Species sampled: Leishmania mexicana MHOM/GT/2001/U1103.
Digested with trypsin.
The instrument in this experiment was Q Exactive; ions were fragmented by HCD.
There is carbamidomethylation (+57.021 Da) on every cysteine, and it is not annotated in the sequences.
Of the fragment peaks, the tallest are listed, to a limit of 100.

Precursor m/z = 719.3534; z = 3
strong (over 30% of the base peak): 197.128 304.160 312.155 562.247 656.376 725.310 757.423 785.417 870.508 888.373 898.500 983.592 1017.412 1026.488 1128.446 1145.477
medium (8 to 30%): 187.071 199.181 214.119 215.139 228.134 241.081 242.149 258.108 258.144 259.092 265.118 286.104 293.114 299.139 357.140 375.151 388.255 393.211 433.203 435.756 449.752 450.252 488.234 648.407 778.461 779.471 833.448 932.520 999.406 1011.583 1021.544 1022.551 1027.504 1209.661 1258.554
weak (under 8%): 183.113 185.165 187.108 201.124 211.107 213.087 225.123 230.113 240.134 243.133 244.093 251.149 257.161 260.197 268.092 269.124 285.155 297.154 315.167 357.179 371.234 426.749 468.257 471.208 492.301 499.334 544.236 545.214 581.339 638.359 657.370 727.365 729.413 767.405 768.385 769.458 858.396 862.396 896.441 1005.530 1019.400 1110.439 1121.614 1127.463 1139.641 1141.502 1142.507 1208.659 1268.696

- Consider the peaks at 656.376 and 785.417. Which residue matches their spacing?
  gap=129.041; residue=glutamate (E); residue mass=129.043

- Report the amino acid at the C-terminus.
  Arginine, symbol R.

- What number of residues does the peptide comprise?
  16 amino acid residues.

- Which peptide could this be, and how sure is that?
  KRELEELLQEYYEEER (0.99)

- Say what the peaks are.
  {"215.139": "int(EL-CO)", "225.123": "int(EL-H2O)", "230.113": "int(QE-CO)", "241.081": "int(EE-H2O)", "242.149": "int(LQ)", "243.133": "int(EL)", "258.108": "int(QE)", "259.092": "int(EE)", "265.118": "int(EY-CO)", "293.114": "int(EY)", "304.160": "y2+", "393.211": "b6++", "433.203": "y3+", "449.752": "b7++", "544.236": "y4-H2O+", "545.214": "y4-NH3+", "562.247": "y4+", "638.359": "b5-H2O+", "656.376": "b5+", "725.310": "y5+", "757.423": "a6+", "767.405": "b6-H2O+", "768.385": "b6-NH3+", "785.417": "b6+", "870.508": "a7+", "888.373": "y6+", "898.500": "b7+", "983.592": "a8+", "999.406": "y7-H2O+", "1011.583": "b8+", "1017.412": "y7+", "1127.463": "y8-H2O+", "1128.446": "y8-NH3+", "1139.641": "b9+", "1145.477": "y8+", "1258.554": "y9+", "1268.696": "b10+"}